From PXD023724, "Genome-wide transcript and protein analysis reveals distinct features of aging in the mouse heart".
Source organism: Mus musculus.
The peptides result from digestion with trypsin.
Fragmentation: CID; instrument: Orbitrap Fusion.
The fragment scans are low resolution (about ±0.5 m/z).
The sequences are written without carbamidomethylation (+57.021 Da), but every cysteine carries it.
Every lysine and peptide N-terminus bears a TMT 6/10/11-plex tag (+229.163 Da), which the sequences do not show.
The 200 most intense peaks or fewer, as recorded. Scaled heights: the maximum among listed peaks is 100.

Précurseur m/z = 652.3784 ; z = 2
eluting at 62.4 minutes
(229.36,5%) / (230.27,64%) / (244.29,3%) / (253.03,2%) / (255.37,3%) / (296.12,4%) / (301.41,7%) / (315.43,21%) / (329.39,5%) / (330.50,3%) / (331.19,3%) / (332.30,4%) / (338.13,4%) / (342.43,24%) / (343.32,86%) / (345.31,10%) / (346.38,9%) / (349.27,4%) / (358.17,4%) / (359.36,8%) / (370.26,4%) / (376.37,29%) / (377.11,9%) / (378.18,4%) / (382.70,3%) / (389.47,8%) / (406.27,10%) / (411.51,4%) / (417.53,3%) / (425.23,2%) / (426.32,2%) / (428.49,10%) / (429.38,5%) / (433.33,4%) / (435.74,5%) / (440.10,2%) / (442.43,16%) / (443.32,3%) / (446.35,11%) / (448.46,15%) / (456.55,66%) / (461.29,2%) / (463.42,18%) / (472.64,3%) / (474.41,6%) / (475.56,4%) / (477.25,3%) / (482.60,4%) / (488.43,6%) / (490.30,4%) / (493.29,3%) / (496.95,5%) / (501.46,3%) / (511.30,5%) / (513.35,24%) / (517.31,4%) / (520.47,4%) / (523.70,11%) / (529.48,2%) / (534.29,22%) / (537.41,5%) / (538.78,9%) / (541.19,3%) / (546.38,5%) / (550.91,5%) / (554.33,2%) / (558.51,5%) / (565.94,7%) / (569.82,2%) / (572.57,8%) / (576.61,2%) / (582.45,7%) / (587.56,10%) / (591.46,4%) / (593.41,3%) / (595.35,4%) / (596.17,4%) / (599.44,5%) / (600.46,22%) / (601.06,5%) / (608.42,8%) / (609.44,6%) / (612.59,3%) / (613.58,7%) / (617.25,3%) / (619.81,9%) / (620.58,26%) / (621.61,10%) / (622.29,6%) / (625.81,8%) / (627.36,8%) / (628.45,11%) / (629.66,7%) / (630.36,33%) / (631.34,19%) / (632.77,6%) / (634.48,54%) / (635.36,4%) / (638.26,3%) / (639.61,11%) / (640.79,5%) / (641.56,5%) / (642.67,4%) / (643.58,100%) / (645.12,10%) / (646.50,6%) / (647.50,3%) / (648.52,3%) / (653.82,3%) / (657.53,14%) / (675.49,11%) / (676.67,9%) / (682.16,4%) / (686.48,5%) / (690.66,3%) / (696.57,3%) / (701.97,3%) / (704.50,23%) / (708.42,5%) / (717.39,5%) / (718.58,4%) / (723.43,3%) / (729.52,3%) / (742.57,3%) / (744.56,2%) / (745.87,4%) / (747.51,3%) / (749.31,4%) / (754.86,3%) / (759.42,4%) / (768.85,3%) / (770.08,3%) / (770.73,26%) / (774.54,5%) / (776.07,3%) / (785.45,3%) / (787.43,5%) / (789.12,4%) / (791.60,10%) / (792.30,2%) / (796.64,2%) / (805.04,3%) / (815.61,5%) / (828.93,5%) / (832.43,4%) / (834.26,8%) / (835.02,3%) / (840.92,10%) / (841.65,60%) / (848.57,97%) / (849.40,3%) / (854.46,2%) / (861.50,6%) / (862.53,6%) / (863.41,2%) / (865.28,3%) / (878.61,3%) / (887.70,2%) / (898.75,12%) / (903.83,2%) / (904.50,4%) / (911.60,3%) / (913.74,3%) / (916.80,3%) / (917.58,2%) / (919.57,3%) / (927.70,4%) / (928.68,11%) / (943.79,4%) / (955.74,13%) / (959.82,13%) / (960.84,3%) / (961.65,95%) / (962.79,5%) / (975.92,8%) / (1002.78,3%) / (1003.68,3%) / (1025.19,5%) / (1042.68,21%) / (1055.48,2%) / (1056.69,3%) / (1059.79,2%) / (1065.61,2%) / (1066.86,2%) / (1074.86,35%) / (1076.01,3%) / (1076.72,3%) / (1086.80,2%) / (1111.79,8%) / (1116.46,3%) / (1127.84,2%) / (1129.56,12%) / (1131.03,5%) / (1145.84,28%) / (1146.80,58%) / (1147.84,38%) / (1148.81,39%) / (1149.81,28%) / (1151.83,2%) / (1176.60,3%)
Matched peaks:
349.27  y3
406.27  y4
463.42  y5
534.29  y6
704.50  y8
791.60  y9
848.57  y10
961.65  y11
343.32  b1
456.55  b2
513.35  b3
600.46  b4
657.53  b5
770.73  b6
841.65  b7
898.75  b8
955.74  b9
1042.68  b10
446.35  y5-17
686.48  y8-18
582.45  b4-18
639.61  b5-18
1111.79  b11-18
428.49  a2
315.43  a1 or y7-18^2+
643.58  precursor-18^2+
640.79  b5-18 13C
849.40  y10 13C
962.79  y11 13C
Suggested sequence: LLGSGLAGGSSR
Posterior probability: 0.99
Elemental formula: C52[13C]4H99N16[15N]O18; Cleavages seen: 10 of 11; Organism: Mus musculus; Order not fixed by the main ion series: S11-R12